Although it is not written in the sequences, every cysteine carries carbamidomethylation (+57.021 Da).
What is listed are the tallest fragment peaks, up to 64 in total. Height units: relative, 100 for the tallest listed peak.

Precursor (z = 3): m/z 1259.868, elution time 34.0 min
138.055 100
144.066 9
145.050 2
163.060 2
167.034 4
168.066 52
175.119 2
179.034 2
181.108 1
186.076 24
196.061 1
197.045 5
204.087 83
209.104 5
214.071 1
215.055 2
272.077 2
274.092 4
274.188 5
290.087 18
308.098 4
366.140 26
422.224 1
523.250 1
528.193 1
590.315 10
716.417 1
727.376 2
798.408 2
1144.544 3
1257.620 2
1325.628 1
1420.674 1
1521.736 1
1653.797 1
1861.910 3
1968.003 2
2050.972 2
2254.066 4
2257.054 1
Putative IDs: {"SSLN(HexNAc3Hex5NeuGc1)QTYICSVAHPASSTK": "strong"}
Molecular formula: C151H245N29O80S; Backbone bonds with an ion: 8 of 18; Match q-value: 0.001; Species: Equus caballus; Stretches of unproven order: S1-Q5, C9-V11, P14-A15, S16-K19
Matched peaks:
138.055,HexNAc fragment oxonium
204.087,HexNAc oxonium
168.066,HexNAc-2H2O oxonium
366.140,HexHexNAc oxonium
186.076,HexNAc-H2O oxonium
290.087,NeuGc-H2O oxonium
590.315,y6
144.066,HexNAc fragment oxonium
209.104,internal-AH
2254.066,Y1
308.098,NeuGc oxonium
1144.544,y11
727.376,y7
798.408,y8
1257.620,y12
2050.972,Y0
422.224,y4
1420.674,y13
1521.736,y14
528.193,Hex2HexNAc oxonium
181.108,internal-AH-CO

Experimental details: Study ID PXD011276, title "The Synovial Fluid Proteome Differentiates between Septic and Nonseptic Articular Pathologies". The sample derives from Equus caballus. Sample conditions: material: synovial fluid; health: osteoarthritis; extract: ProteoMiner low-abundance protein enrichment, on-bead tryptic digest. Digestion of the proteins employed trypsin. Instrument = Q Exactive.